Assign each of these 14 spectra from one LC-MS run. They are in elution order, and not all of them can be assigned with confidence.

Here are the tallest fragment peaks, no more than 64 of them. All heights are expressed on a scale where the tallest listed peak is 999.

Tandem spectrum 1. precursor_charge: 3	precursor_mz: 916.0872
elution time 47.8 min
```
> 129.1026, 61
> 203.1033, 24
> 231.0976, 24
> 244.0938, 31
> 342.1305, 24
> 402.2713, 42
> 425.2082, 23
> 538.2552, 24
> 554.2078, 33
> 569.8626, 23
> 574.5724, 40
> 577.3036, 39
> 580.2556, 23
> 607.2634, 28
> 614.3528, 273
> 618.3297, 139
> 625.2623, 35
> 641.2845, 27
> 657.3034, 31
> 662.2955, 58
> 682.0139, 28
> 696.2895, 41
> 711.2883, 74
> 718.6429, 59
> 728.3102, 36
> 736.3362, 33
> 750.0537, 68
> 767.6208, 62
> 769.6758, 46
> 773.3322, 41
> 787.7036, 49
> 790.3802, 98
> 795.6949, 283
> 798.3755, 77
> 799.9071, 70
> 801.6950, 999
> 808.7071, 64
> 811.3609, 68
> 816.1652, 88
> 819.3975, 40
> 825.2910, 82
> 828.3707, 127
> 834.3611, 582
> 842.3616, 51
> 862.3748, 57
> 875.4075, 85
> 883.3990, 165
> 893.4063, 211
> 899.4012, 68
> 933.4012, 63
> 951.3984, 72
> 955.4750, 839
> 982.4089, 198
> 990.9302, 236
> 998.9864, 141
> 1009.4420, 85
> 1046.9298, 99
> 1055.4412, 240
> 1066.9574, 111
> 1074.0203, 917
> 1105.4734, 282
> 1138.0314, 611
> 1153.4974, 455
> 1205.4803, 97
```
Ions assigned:
402.2713,y4
614.3528,y6 +PD
955.4750,y9 +PED
893.4063,y18 2+
231.0976,b2 +TE
1205.4803,b10
129.1026,y1-H2O
998.9864,y20-H2O 2+
342.1305,b3-H2O
203.1033,a2
244.0938,internal N[Deamidated]GA
554.2078,internal PEDPD
Matches:
1) TEENEETKEDGTN[Deamidated]GAGKPEDPDAALK (tentative, 45%)
2) TEENEETKEDGTNGAGKPEDPDAALK as its M+1 isotope (doubtful, 35%)
3) something else (doubtful, 20%)
Deamidation and a 13C precursor both add about 1 Da.
Precursor neutral mass: 2745.240 Da

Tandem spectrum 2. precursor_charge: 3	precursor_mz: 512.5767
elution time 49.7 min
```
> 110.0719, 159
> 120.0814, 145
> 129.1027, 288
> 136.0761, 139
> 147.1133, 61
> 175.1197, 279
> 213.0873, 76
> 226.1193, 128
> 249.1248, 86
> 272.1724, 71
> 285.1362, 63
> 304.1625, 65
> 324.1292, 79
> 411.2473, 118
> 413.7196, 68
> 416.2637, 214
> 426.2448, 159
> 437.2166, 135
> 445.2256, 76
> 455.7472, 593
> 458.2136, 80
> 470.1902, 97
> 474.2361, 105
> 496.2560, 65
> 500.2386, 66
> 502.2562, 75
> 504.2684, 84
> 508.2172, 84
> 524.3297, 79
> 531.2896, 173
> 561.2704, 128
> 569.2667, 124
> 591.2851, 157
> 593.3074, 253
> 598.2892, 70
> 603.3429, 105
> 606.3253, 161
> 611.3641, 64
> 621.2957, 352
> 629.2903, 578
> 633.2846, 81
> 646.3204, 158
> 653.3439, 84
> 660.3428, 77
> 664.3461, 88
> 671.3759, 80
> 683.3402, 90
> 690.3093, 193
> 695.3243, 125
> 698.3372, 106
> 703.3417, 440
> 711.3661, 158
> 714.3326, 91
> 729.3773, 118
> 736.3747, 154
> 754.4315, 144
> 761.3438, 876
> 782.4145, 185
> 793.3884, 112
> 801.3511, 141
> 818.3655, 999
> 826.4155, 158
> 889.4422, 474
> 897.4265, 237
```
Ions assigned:
175.1197,y1 +R
416.2637,y4 +AVA
531.2896,y5 +D
646.3204,y6 +D
703.3417,y7 +G
818.3655,y8 +N[Deamidated]
458.2136,y9 2+ +P
508.2172,b5
621.2957,b6 +L
629.2903,y6-NH3
801.3511,y8-NH3
593.3074,a6
324.1292,internal HGE
437.2166,internal HGEL
110.0719,Imm-H
Matches:
1) SPHGELPN[Deamidated]GDDAVAR (fairly confident, 90%)
Bonds covered: 8 of 14
Precursor neutral mass: 1534.708 Da

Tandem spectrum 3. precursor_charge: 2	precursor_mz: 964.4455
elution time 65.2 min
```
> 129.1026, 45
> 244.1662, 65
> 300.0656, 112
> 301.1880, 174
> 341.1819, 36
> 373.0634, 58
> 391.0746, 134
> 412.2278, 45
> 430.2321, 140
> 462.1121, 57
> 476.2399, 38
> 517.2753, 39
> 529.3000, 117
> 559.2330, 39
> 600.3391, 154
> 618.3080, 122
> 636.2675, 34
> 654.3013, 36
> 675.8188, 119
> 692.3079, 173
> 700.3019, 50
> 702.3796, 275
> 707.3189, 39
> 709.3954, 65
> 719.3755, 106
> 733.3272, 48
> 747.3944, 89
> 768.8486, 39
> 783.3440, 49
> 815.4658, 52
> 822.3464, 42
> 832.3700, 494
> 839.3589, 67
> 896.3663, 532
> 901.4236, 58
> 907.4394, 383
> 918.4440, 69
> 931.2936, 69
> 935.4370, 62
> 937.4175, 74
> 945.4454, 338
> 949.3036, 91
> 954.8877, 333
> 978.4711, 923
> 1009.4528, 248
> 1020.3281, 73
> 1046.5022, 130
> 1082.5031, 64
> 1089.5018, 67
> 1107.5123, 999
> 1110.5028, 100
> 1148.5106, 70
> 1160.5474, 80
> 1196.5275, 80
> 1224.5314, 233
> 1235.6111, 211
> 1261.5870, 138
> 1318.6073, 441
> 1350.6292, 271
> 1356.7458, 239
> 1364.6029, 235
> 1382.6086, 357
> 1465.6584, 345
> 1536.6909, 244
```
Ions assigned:
476.2399,y4
692.3079,y6 +SE
839.3589,y7 +M[Oxidation]
896.3663,y8 +G
1009.4528,y9 +I
1110.5028,y10 +T
1224.5314,y11 +N
1382.6086,y13 +GT
918.4440,b9
129.1026,y1-H2O
832.3700,y8-CH4SO
1046.5022,y10-CH4SO
1160.5474,y11-CH4SO
1261.5870,y12-CH4SO
654.3013,y12-H2O 2+
1318.6073,y13-CH4SO
1364.6029,y13-H2O
341.1819,b4-H2O
Matches:
1) VTTGWGTNTIGM[Oxidation]SEEEAK as its M+1 isotope (fairly confident, 90%)
Bonds covered: 8 of 17
Precursor neutral mass: 1926.876 Da (M+1 peak)

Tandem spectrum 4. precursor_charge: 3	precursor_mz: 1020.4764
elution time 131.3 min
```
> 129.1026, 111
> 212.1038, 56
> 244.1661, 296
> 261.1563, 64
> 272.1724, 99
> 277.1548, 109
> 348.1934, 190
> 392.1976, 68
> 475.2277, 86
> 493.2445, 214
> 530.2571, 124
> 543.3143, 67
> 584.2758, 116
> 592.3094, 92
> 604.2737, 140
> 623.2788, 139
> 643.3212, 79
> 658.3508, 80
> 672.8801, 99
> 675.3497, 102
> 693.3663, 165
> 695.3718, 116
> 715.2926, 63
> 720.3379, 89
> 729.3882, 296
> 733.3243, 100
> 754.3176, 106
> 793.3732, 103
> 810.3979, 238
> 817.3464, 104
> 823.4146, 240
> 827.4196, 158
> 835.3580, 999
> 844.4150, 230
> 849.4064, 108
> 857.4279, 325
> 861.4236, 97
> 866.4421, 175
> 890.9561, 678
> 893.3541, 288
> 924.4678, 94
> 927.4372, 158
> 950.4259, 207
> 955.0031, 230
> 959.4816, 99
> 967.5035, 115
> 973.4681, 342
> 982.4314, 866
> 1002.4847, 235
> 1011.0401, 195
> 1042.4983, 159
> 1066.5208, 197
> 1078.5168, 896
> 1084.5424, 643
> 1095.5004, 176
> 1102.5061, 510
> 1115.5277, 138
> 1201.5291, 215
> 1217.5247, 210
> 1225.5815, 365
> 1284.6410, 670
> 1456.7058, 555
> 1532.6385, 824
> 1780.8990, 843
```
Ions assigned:
244.1661,y2 +PK
543.3143,y5 +ALD
658.3508,y6 +D
729.3882,y7 +A
866.4421,y8 +H
1078.5168,y10 +PD
1225.5815,y11 +F
827.4196,b9
1532.6385,b15
129.1026,y1-H2O
849.4064,y8-NH3
810.3979,b9-NH3
623.2788,b12-H2O 2+
982.4314,b19-NH3 2+
212.1038,internal PGG
Matches:
1) IEKPGGSASFEC[Carbamidomethyl]PDGSTIFPDHADALDPK as its M+1 isotope (fairly confident, 90%)
Bonds covered: 9 of 28
Precursor neutral mass: 3058.407 Da (M+1 peak)

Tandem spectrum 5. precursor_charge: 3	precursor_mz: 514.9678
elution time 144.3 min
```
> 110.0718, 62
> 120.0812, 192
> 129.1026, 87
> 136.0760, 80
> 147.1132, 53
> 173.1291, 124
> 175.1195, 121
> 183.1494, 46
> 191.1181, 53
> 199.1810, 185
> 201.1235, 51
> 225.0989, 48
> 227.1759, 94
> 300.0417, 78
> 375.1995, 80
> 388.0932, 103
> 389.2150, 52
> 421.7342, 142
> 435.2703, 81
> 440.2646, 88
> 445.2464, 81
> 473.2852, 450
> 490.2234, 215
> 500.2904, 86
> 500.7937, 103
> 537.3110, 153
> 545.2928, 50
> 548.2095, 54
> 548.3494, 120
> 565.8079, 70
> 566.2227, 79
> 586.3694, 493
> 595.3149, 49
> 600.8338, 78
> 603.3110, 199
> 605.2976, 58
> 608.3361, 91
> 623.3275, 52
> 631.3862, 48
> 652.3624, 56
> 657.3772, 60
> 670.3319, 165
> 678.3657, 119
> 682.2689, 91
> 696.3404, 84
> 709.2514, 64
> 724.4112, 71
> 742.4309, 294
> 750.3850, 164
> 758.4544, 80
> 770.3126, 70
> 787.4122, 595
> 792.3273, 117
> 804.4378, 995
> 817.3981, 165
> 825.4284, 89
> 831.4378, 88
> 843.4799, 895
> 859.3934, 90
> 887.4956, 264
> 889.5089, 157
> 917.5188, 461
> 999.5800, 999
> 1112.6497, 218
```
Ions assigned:
175.1195,y1 +R
435.2703,y3 +LF
548.3494,y4 +L
742.4309,y6 +GH
843.4799,y7 +T
999.5800,y9 +GV
500.2904,y9 2+
1112.6497,y10 +I
201.1235,b2 +TV
173.1291,a2
110.0718,Imm-H
120.0812,Imm-F
500.7937,y9 2+ M+1
Matches:
1) TVQTIGVTGHLLFR as its M+1 isotope (confident, 99%)
Bonds covered: 8 of 13
Precursor neutral mass: 1541.882 Da (M+1 peak)

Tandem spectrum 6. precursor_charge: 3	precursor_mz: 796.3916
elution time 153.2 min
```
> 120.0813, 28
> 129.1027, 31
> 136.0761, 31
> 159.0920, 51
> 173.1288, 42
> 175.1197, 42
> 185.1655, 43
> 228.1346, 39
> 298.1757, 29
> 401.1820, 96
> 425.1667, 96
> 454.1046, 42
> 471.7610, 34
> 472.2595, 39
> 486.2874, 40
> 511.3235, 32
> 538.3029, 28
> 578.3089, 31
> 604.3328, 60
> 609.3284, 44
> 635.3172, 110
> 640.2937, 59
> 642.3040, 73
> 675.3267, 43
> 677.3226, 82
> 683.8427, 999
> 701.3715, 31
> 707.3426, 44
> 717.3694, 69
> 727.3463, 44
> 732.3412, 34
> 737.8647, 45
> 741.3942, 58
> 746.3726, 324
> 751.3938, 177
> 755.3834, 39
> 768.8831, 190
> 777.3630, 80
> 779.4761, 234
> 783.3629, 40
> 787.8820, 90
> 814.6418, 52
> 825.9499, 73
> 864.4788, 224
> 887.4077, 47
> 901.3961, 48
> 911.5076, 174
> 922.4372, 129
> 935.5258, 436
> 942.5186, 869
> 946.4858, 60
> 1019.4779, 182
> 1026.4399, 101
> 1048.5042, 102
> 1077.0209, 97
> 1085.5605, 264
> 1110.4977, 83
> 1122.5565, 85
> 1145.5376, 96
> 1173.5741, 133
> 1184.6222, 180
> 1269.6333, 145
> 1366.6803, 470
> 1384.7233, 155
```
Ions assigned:
175.1197,y1 +R
717.3694,y5
942.5186,y7 +PK
471.7610,y7 2+
1269.6333,y10 +PDD
635.3172,y10 2+
1366.6803,y11 +P
683.8427,y11 2+
401.1820,b3 +VDW
741.3942,b6 +IVQ
1019.4779,b8 +YD
675.3267,y11-NH3 2+
1077.0209,y17-H2O 2+
228.1346,internal VQ
425.1667,internal DPPD
136.0761,Imm-Y
159.0920,Imm-W
472.2595,y7 2+ M+1
Matches:
1) VDWIVQYDPPDDPKEYIHR as its M+2 isotope (fairly confident, 90%)
Bonds covered: 7 of 18
Precursor neutral mass: 2386.153 Da (M+2 peak)

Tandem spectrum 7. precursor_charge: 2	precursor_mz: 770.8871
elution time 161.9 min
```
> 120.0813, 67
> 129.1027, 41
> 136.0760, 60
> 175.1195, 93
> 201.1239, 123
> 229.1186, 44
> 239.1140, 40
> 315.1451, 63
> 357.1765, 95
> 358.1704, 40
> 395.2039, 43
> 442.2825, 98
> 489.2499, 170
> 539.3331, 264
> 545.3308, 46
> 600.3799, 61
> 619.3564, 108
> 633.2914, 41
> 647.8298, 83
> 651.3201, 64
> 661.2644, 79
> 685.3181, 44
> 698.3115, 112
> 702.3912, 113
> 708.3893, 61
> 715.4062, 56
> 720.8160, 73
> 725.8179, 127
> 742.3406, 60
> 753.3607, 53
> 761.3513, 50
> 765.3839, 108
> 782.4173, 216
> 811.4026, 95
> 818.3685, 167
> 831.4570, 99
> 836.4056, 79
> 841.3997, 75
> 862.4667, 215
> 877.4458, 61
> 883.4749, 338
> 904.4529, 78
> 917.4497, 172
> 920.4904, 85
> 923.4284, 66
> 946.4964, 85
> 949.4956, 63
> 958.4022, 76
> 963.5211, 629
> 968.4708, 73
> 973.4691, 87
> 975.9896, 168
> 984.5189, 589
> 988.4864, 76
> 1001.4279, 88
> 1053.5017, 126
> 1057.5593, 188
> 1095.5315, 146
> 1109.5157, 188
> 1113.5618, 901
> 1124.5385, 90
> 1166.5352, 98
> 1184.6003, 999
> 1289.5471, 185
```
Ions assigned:
175.1195,y1 +R
619.3564,y4 +LW[Dioxidation]I
782.4173,y5 +Y
883.4749,y6 +T
984.5189,y7 +T
1113.5618,y8 +E
1184.6003,y9 +A
229.1186,b2 +DI
357.1765,b3 +Q
489.2499,y3-NH3
647.8298,y10-H2O 2+
201.1239,a2
136.0760,Imm-Y
Matches:
1) DIQAETTYLW[Dioxidation]IR (fairly confident, 85%)
2) something else (doubtful, 15%)
Bonds covered: 8 of 11
Precursor neutral mass: 1539.760 Da

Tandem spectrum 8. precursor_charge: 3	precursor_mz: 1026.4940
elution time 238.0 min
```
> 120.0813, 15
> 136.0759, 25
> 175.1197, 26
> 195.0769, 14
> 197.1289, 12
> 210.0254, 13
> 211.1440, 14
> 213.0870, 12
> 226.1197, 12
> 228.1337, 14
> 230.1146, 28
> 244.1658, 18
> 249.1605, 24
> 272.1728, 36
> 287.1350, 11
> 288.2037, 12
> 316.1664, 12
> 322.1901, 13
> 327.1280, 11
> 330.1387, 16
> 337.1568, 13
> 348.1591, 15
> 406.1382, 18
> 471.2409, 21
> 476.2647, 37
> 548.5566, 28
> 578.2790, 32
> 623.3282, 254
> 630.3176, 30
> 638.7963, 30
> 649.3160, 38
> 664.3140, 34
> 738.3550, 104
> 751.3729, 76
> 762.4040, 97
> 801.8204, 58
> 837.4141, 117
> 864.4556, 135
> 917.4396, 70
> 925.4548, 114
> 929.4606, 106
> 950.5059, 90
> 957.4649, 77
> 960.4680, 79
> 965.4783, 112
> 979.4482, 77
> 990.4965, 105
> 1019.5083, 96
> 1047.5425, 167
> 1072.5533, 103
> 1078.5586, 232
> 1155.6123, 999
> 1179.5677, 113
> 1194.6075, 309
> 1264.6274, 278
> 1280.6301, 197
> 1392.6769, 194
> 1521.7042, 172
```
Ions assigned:
175.1197,y1 +R
272.1728,y2 +P
476.2647,y4 +GF
623.3282,y5 +F
738.3550,y6 +D
837.4141,y7 +V
950.5059,y8 +L
1078.5586,y9 +Q
1264.6274,y11 +AD
1392.6769,y12 +Q
1521.7042,y13 +E
230.1146,b2 +TQ
287.1350,b3 +G
213.0870,b2-NH3
327.1280,b4-NH3
925.4548,b10-H2O
316.1664,internal PAF
348.1591,internal ISM[Oxidation]
120.0813,Imm-F
Matches:
1) TQGGNPAFVAQHISM[Oxidation]EQADQLVDFGFPR as its M+1 isotope (leaning, 80%)
2) something else (doubtful, 20%)
Precursor neutral mass: 3076.460 Da (M+1 peak)

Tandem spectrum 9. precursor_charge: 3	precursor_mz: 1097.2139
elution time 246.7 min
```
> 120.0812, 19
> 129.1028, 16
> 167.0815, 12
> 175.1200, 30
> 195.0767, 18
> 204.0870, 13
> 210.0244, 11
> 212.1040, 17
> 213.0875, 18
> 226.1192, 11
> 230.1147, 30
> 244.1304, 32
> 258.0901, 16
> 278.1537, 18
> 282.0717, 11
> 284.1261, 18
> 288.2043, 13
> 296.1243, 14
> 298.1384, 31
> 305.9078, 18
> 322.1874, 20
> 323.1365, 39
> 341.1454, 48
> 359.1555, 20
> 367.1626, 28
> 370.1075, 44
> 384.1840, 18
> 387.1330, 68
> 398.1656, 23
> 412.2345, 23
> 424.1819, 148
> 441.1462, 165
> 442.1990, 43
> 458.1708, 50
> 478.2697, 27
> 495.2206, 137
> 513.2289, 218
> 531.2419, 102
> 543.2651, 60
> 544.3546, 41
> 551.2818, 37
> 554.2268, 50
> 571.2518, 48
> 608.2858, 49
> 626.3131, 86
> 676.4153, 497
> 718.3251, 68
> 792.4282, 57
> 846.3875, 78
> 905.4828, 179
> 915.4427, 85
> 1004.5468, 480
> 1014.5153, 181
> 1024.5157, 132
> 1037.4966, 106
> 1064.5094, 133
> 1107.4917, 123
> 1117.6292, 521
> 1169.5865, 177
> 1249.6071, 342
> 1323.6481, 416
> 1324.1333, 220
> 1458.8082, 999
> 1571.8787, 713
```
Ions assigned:
175.1200,y1 +R
322.1874,y2 +F
676.4153,y6
905.4828,y8 +ND
1004.5468,y9 +V
1117.6292,y10 +I
1458.8082,y14
1571.8787,y15 +L
1169.5865,y24 2+
359.1555,b3 +ETQ
531.2419,b5 +TA
1249.6071,b25 2+
213.0875,b2-H2O
341.1454,b3-H2O
442.1990,b4-H2O
513.2289,b5-H2O
626.3131,b6-H2O
212.1040,internal TQ-H2O
230.1147,internal TQ
120.0812,Imm-F
Matches:
1) ETQTAIFC[Carbamidomethyl]SAGNGGDAHLGANVIVNDGALIFR as its M+1 isotope (fairly confident, 90%)
Bonds covered: 12 of 31
Precursor neutral mass: 3288.620 Da (M+1 peak)

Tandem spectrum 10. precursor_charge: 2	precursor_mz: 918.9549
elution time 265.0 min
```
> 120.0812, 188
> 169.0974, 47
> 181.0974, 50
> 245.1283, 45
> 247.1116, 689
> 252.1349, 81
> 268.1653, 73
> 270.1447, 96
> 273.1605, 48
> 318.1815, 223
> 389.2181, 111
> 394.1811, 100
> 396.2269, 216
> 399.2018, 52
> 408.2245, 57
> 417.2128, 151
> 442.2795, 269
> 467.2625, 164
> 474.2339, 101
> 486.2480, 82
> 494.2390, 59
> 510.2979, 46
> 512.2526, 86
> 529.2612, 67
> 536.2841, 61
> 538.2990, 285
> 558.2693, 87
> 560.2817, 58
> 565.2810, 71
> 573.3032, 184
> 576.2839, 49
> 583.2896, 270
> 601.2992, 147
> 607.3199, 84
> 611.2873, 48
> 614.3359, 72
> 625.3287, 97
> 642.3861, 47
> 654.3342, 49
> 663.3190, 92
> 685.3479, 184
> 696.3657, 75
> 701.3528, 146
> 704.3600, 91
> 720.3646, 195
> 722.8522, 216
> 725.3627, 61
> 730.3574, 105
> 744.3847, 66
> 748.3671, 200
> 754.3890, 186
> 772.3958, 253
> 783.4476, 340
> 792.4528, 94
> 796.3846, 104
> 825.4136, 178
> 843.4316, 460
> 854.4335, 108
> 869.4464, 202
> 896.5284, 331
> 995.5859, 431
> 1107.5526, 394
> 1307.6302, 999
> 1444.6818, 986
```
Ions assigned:
247.1116,y2 +PM
394.1811,y3 +F
663.3190,y6 +PTA
474.2339,b5
573.3032,b6 +V
701.3528,b7 +Q
772.3958,b8 +A
843.4316,b9 +A
754.3890,b8-H2O
825.4136,b9-H2O
252.1349,internal PTA-H2O
268.1653,internal PAV
270.1447,internal PTA
396.2269,internal PAVQ
417.2128,internal FPTA
467.2625,internal PAVQA
538.2990,internal PAVQAA
601.2992,internal PSFPTA
120.0812,Imm-F
Matches:
1) SAFPAVQAAPSFPTAFPM (fairly confident, 90%)
Bonds covered: 8 of 17
Precursor neutral mass: 1835.895 Da
Peptide ends: one end was not made by the enzyme

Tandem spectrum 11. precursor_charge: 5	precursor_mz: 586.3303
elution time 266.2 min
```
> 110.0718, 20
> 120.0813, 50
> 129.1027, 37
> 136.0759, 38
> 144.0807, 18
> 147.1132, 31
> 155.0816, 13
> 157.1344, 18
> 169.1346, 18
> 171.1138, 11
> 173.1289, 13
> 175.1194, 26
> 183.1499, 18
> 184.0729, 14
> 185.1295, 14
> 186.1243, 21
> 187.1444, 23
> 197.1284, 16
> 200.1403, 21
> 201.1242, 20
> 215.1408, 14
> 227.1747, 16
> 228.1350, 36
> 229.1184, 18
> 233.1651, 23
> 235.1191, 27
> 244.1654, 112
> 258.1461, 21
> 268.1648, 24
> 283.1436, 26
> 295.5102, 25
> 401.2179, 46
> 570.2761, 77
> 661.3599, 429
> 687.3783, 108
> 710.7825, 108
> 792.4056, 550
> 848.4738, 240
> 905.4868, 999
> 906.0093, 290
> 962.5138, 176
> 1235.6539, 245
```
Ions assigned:
147.1132,y1 +K
661.3599,y6
792.4056,y7 +M
905.4868,y8 +L
228.1350,b2 +VQ
401.2179,b7 2+
129.1027,y1-H2O
848.4738,y15-H2O 2+
200.1403,a2
173.1289,internal LS-CO
186.1243,internal GK
201.1242,internal LS
229.1184,internal DI
235.1191,internal PH
110.0718,Imm-H
Matches:
1) VQLPHPEILSVLRPDDIVLMDDGKVK as its M+1 isotope (tentative, 60%)
2) something else (tentative, 40%)
Precursor neutral mass: 2926.615 Da (M+1 peak)

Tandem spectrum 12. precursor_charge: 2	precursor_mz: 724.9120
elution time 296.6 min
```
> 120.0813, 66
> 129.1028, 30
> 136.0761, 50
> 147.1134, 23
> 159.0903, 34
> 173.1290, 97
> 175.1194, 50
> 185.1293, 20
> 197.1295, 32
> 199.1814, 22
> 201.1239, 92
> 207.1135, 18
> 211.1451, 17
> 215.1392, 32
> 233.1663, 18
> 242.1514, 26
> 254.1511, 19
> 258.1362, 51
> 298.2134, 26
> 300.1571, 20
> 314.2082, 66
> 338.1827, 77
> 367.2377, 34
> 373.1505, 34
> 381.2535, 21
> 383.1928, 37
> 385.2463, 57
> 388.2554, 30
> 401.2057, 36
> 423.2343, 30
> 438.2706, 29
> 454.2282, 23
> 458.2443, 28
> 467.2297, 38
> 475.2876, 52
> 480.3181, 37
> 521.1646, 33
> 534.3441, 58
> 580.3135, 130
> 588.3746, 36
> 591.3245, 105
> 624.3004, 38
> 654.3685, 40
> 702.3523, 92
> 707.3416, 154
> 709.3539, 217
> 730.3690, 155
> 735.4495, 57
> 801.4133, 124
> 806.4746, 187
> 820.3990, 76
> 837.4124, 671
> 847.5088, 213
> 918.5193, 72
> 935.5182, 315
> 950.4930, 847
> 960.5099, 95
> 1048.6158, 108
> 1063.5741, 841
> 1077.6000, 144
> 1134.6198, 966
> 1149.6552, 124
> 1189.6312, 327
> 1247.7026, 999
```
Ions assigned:
175.1194,y1 +R
338.1827,y2 +Y
467.2297,y3 +E
580.3135,y4 +L
709.3539,y5 +E
837.4124,y6 +Q
950.4930,y7 +L
1063.5741,y8 +L
1134.6198,y9 +A
1247.7026,y10 +L
201.1239,b2 +TV
314.2082,b3 +L
385.2463,b4 +A
367.2377,b4-H2O
480.3181,b5-H2O
173.1290,a2
185.1293,internal LA
242.1514,internal LQ
298.2134,internal LAL
136.0761,Imm-Y
Matches:
1) TVLALLQELEYR as its M+1 isotope (confident, 99%)
Bonds covered: 10 of 11
Precursor neutral mass: 1447.809 Da (M+1 peak)

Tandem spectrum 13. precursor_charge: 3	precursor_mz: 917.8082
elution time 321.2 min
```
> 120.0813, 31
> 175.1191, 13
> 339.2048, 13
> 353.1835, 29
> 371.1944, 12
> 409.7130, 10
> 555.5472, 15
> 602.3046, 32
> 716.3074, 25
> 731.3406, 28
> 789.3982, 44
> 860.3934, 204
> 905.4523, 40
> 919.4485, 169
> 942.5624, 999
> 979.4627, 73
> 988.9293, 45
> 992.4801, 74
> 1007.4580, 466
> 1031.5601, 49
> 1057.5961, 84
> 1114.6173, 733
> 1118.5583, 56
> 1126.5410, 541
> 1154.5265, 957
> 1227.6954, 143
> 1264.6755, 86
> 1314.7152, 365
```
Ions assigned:
175.1191,y1 +R
942.5624,y8
1057.5961,y9 +D
1114.6173,y10 +G
1227.6954,y11 +L
1314.7152,y12 +S
602.3046,b4
731.3406,b5 +E
860.3934,b6 +E
1007.4580,b7 +F
1154.5265,b8 +F
979.4627,a7
371.1944,internal PSVS
120.0813,Imm-F
Matches:
1) RQW[Dioxidation]VEEFFPSVSLGDPTLETLLR (fairly confident, 85%)
2) something else (doubtful, 15%)
Bonds covered: 11 of 22
Precursor neutral mass: 2750.403 Da

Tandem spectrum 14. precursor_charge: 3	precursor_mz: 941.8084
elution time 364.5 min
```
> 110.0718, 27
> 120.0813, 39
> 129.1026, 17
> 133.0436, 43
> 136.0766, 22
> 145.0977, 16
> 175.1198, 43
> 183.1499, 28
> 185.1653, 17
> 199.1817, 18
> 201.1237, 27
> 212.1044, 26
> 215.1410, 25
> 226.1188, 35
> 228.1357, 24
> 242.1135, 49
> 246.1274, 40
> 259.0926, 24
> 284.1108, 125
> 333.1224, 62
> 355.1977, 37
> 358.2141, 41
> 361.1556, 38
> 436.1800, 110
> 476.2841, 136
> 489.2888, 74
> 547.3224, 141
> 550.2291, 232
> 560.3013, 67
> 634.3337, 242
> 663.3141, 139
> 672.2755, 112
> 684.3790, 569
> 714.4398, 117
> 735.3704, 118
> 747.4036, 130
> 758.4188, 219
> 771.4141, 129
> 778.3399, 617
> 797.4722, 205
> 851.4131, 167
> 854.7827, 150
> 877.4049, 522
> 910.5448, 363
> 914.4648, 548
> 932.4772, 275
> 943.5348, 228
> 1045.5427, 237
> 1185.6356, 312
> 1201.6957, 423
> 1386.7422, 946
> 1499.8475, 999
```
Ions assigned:
175.1198,y1 +R
476.2841,y4 +SLT
547.3224,y5 +A
684.3790,y6 +H
797.4722,y7 +L
910.5448,y8 +L
1386.7422,y12
1499.8475,y13 +L
333.1224,b3 +TAC[Carbamidomethyl]
914.4648,y16-H2O 2+
145.0977,a2
201.1237,internal LS
215.1410,internal LT
228.1357,internal LN
259.0926,internal EE
361.1556,internal C[Carbamidomethyl]LS
110.0718,Imm-H
120.0813,Imm-F
133.0436,Imm-C(cam)
Matches:
1) TAC[Carbamidomethyl]LSAEEIC[Carbamidomethyl]SVLNSFQLLHASLTR as its M+3 isotope (fairly confident, 90%)
Bonds covered: 9 of 24
Precursor neutral mass: 2822.403 Da (M+3 peak)

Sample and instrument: The study's record names Homo sapiens and Toxoplasma gondii RH. Infected human fibroblasts were lysed in cell lysis buffer. Proteins were stacked on a NuPAGE gel and digested in-gel with trypsin. NanoLC-MS/MS used a 200 cm µPAC column, a 360-min gradient and a Q Exactive HF. Sample details: strain: RH AP2XII-1 mAID / AP2XI-2 mAID; material: infected human foreskin fibroblast cells; genotype: AP2XII-1 and AP2XI-2 conditional double knockdown (auxin-inducible degron); treatment: indole-3-acetic acid (AP2 depletion); time: 48 h; medium: DMEM with 10% fetal bovine serum. The proteins had been digested by trypsin. Mass spectrometer used: Q Exactive HF.